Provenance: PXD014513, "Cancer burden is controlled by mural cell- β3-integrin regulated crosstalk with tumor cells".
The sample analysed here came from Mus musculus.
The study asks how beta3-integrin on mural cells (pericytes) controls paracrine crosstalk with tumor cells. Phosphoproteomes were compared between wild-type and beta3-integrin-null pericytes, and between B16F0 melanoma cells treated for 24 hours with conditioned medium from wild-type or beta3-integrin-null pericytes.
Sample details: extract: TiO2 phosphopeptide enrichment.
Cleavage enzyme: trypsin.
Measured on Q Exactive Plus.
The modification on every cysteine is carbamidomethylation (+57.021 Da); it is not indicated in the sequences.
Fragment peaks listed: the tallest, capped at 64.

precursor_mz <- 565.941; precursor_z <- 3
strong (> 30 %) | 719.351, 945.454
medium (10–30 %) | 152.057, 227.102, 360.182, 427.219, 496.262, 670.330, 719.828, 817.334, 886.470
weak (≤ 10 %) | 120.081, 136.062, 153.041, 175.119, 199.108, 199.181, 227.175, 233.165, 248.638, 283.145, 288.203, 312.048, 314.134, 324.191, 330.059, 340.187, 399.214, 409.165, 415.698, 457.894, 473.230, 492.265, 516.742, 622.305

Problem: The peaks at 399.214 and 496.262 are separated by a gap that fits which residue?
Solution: The separation is 97.048, consistent with proline (P) at residue mass 97.053.

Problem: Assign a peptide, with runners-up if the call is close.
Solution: LLPELSPEPGS[+79.9663]PHSR
Estimated probability: 99%

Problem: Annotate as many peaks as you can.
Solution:
mz,ion
175.119,y1
199.108,internal PE-CO
199.181,a2
227.102,internal PE
227.175,b2
248.638,y4²⁺
283.145,y5-H3PO4²⁺
314.134,internal SPE
340.187,internal LPE
360.182,y7-H3PO4²⁺
399.214,y3
427.219,internal PELS
473.230,y9-H3PO4²⁺
496.262,y4
516.742,y10-H3PO4²⁺
622.305,y6-H3PO4
719.351,y7-H3PO4
817.334,y7
945.454,y9-H3PO4

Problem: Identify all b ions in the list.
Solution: b2.

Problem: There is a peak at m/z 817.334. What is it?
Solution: Identity of m/z 817.334: y7 - the last 7 residues (PGSPHSR), charge 1+.

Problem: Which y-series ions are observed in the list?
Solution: y1, y3, y4 and y7.

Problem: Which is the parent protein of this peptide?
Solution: Transmembrane channel-like protein 8 (Tmc8, Q7TN58), residues 653 to 667 (other genes whose proteins hold it: 1).